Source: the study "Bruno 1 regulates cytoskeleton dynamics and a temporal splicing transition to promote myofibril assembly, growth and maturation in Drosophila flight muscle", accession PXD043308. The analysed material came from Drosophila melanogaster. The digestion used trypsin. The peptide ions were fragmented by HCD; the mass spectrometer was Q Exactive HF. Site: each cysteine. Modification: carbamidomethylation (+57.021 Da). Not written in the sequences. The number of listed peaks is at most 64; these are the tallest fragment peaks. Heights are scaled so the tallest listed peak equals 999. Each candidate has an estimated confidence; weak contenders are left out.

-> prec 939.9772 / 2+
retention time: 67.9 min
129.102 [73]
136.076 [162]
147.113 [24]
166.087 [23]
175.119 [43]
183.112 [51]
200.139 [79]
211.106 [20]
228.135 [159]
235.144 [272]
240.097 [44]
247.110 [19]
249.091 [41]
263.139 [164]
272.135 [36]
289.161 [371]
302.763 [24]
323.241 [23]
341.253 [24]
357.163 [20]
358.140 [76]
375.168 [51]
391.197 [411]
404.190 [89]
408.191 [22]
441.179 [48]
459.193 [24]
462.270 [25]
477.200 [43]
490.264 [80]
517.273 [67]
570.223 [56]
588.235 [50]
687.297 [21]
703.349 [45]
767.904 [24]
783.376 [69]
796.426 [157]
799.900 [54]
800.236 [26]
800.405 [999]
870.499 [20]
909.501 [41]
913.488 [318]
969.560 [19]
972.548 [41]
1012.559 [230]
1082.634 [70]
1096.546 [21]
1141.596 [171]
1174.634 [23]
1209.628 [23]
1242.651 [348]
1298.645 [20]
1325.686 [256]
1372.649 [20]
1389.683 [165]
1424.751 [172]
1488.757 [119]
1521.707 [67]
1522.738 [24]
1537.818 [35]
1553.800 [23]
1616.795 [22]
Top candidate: YVQVM[+15.9949]TEVLPWLDNR
Chance of being right: 99%
Other possibilities: none
Chemical formula: C85H131N21O25S | Matched intensity: 80% | Backbone bonds with an ion: 13 of 14 | Measured neutral mass: 1877.940 Da
Peaks accounted for: 136.076 (Imm-Y); 175.119 (y1); 200.139 (int VQ-CO); 228.135 (int VQ); 235.144 (a2); 247.110 (int VM[+15.9949]); 249.091 (int M[+15.9949]T); 263.139 (b2); 272.135 (y2-NH3); 289.161 (y2); 375.168 (int QVM[+15.9949]); 391.197 (b3); 404.190 (y3); 462.270 (a4); 477.200 (int VM[+15.9949]TE); 490.264 (b4); 517.273 (y4); 703.349 (y5); 783.376 (y6-NH3); 799.900 (y13-H2O++); 800.405 (y6); 913.488 (y7); 1012.559 (y8); 1141.596 (y9); 1242.651 (y10); 1325.686 (y11-CH4SO); 1372.649 (y11-NH3); 1389.683 (y11); 1424.751 (y12-CH4SO); 1488.757 (y12); 1616.795 (y13)